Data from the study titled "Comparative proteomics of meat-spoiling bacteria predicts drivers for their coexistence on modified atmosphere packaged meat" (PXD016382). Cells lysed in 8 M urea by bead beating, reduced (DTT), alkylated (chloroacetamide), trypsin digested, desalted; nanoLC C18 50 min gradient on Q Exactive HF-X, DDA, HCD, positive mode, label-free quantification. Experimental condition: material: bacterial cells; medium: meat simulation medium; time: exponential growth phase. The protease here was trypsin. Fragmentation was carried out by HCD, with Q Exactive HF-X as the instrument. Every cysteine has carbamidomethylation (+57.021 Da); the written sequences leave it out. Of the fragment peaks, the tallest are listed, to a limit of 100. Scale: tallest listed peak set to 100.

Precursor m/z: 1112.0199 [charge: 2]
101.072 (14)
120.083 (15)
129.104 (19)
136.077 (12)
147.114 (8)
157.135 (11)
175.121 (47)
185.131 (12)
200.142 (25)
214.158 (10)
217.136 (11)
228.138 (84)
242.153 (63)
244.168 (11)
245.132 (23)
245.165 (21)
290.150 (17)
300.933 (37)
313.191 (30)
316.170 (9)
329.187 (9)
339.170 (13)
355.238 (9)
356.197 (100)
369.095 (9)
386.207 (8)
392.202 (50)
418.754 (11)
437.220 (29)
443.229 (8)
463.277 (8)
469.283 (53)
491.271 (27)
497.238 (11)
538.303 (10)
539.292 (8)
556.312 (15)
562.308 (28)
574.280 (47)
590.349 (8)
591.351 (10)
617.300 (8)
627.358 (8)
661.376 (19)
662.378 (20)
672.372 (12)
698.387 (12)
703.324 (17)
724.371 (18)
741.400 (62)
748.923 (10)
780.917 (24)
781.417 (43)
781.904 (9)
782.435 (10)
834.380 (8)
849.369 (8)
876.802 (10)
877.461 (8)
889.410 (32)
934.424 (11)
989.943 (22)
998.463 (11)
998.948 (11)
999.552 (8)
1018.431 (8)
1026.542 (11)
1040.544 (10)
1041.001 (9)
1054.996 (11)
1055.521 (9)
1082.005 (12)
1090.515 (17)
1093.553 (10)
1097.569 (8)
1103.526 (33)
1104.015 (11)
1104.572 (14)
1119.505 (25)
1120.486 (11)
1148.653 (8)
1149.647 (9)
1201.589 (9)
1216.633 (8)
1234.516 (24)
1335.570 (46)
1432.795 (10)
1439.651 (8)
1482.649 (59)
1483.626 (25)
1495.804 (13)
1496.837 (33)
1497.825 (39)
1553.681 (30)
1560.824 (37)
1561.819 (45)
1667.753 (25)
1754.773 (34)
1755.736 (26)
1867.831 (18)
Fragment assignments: 175.121: y1 +R, 290.150: y2 +D, 437.220: y3 +F, 574.280: y4 +H, 703.324: y5 +E, 889.410: y6 +W, 1018.431: y7 +E, 1119.505: y8 +T, 1234.516: y9 +D, 1335.570: y10 +T, 1482.649: y11 +F, 1553.681: y12 +A, 1667.753: y13 +N, 834.380: y13++, 1754.773: y14 +S, 1867.831: y15 +L, 934.424: y15++, 998.463: y16++ +Q, 1054.996: y17++ +I, 228.138: b2 +[+43.0058]-AI, 356.197: b3 +Q, 469.283: b4 +L, 556.312: b5 +S, 741.400: b7 +NA, 989.943: y16-NH3++, 339.170: b3-NH3, 538.303: b5-H2O, 539.292: b5-NH3, 724.371: b7-NH3, 200.142: a2, 1103.526: prec-NH3++, 214.158: int(IQ-CO), 242.153: int(IQ), 329.187: int(QLS), 355.238: int(IQL), 386.207: int(LSNA), 443.229: int(QLSN), 101.072: Imm-Q, 120.083: Imm-F
Suggested sequence: [+43.0058]-AIQLSNAFTDTEWEHFDR (confidence 0.85)
Mods: carbamylation on the N-terminus
Precursor mass error: +10.1 ppm
Backbone bonds with an ion: 17 of 17
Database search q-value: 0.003
Order taken from the database: none